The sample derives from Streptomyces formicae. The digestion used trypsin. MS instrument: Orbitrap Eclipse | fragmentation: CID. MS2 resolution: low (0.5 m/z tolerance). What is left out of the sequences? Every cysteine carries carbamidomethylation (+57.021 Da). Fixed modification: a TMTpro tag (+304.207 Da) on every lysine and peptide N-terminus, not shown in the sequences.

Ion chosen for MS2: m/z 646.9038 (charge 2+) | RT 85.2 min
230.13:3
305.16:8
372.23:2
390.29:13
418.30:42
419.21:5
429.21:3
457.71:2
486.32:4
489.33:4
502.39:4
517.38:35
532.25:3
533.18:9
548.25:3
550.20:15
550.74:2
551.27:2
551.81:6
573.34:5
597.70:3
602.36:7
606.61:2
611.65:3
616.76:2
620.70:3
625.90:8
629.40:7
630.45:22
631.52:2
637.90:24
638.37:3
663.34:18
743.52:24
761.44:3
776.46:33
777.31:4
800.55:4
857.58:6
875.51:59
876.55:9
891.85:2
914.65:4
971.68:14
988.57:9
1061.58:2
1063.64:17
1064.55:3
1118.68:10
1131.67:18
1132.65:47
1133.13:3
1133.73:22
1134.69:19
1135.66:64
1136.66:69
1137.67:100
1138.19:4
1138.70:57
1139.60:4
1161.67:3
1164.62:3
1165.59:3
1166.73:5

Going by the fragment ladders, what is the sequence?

The precursor has m/z 646.9038 and charge 2+, which gives a neutral mass of 1291.793 Da.

Reading from the C-terminal end, the y series starts at water plus a proton (19.018):
y(n) 550.20: +531.18 = a gap that may be K(+304.21) + V (this step gives no order)
y(n) 663.34: +113.14 = L/I
y(n) 776.46: +113.12 = L/I
y(n) 875.51: +99.05 = V
Subtracting the last y ion from MH+: 417.29 = L/I with the terminal +304.21

From a start of one proton (1.007), the b ions read from the N-terminal end:
b1 418.30: +417.29 = L/I with the terminal +304.21
b2 517.38: +99.08 = V
b3 630.45: +113.07 = L/I
b4 743.52: +113.07 = L/I
b5 800.55: +57.03 = G
b6 857.58: +57.03 = G
b7 914.65: +57.07 = G
b8 971.68: +57.03 = G
b9 1118.68: +147.00 = F
Subtracting water and the last b ion from MH+: 156.11 = R

We match the spectrum to LVILGGGGFR, calculated mass 1291.794 Da. The ladders do not distinguish L from I.

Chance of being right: 99%
Identified fragments:
875.51	y9
418.30	b1
517.38	b2
776.46	y8
637.90	precursor-H2O++
743.52	b4
630.45	b3
663.34	y7
550.20	y6
971.68	b8
390.29	a1
1118.68	b9
533.18	y6-NH3
876.55	y9 isotope
305.16	y2-NH3
602.36	a3
857.58	b6
777.31	y8 isotope
914.65	b7
489.33	a2
800.55	b5
532.25	y6-H2O
631.52	b3 isotope